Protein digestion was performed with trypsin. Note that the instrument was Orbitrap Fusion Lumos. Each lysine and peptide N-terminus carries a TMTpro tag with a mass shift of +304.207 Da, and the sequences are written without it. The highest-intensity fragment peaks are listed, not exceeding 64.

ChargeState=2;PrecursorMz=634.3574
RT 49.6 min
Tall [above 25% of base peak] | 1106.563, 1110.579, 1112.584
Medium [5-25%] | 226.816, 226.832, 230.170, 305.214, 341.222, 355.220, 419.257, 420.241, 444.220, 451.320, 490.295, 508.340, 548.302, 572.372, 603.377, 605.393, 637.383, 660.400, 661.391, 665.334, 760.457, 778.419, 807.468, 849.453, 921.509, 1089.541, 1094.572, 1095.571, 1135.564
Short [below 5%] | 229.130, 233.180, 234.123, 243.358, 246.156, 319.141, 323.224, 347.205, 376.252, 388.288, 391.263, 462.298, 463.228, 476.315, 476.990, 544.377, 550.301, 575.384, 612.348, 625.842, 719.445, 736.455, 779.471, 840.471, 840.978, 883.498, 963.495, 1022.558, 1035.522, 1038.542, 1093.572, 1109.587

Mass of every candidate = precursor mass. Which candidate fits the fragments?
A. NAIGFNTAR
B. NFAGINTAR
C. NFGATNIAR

Answer: A
For the b and y ions, the match counts are 12 for A, 7 for B and 4 for C.

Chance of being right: 99%
Ions assigned: y2 (246.16); y3 (347.21); y6 (665.33); y7 (778.42); y8 (849.45); b1 (419.26); b2 (490.30); b3 (603.38); b4 (660.40); b5 (807.47); b6 (921.51); b7 (1022.56); y2-NH3 (229.13); y4-NH3 (444.22); a1 (391.26); a2 (462.30); a3 (575.38); a5 (779.47); prec-NH3++ (625.84); internal GFN (319.14); intact tag (305.21)